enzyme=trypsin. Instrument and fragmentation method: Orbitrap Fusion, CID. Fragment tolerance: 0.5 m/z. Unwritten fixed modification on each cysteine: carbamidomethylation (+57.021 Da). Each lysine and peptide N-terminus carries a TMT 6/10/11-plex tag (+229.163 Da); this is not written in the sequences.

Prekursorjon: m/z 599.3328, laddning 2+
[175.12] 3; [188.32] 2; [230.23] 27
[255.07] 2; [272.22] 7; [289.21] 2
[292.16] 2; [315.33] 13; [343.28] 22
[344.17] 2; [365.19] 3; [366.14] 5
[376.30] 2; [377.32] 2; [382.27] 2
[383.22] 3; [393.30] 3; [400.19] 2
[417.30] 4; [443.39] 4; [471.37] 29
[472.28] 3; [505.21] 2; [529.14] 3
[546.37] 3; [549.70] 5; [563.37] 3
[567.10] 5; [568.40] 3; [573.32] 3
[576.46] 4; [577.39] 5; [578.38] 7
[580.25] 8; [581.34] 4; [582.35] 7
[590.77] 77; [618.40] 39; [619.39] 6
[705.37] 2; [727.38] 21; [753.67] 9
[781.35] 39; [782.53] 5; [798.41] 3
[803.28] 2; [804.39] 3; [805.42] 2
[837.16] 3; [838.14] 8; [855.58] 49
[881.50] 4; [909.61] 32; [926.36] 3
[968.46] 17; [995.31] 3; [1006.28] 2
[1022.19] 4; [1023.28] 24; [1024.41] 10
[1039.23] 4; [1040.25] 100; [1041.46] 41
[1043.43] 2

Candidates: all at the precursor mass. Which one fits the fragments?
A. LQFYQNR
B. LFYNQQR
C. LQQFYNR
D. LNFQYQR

Candidate A, LQFYQNR. Match counts for b and y ions: 12 for A, 4 for B, 8 for C and 4 for D.

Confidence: 99%
What each peak is:
175.12	y1
289.21	y2
417.30	y3
580.25	y4
727.38	y5
855.58	y6
343.28	b1
471.37	b2
618.40	b3
781.35	b4
909.61	b5
1023.28	b6
272.22	y2-NH3
400.19	y3-NH3
563.37	y4-NH3
315.33	a1
443.39	a2
590.77	p-H2O(2+)
472.28	b2 13C
581.34	y4 13C
619.39	b3 13C
782.53	b4 13C
1024.41	b6 13C